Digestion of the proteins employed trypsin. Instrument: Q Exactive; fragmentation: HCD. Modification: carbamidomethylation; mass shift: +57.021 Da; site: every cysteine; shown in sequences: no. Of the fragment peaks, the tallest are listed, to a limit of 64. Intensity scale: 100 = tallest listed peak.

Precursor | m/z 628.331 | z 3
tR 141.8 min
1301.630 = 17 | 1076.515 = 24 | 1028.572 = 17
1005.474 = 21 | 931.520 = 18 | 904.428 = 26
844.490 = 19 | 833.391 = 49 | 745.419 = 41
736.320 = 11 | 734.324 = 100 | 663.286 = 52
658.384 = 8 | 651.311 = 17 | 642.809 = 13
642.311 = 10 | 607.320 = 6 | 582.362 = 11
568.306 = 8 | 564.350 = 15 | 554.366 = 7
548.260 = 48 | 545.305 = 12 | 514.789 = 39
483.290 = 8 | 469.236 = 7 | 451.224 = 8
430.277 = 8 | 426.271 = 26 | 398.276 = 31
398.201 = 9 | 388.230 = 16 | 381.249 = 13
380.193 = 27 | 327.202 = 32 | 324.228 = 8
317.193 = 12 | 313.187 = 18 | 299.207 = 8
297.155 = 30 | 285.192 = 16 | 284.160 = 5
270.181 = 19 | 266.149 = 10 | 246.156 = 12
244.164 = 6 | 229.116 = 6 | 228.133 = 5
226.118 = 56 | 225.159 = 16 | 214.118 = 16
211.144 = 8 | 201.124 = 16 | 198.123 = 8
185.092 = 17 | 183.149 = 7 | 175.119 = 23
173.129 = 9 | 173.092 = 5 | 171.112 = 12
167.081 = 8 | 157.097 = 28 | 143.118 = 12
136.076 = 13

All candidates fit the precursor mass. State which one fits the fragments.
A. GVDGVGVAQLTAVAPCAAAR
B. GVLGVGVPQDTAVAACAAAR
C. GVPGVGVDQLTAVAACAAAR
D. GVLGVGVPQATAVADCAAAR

Pick D, GVLGVGVPQATAVADCAAAR.

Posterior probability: 0.99
Peak annotations: 175.119: y1 | 246.156: y2 | 317.193: y3 | 388.230: y4 | 548.260: y5 | 663.286: y6 | 734.324: y7 | 833.391: y8 | 904.428: y9 | 1005.474: y10 | 1076.515: y11 | 1301.630: y13 | 651.311: y13²⁺ | 157.097: b2 | 270.181: b3 | 327.202: b4 | 426.271: b5 | 483.290: b6 | 582.362: b7 | 642.311: y13-H2O²⁺ | 642.809: y13-NH3²⁺ | 564.350: b7-H2O | 299.207: a4 | 398.276: a5 | 554.366: a7 | 143.118: int LG-CO | 171.112: int LG | 173.092: int AT | 198.123: int PQ-CO | 214.118: int GVG | 226.118: int PQ | 297.155: int PQA | 313.187: int GVGV | 398.201: int PQAT | 568.306: int PQATAV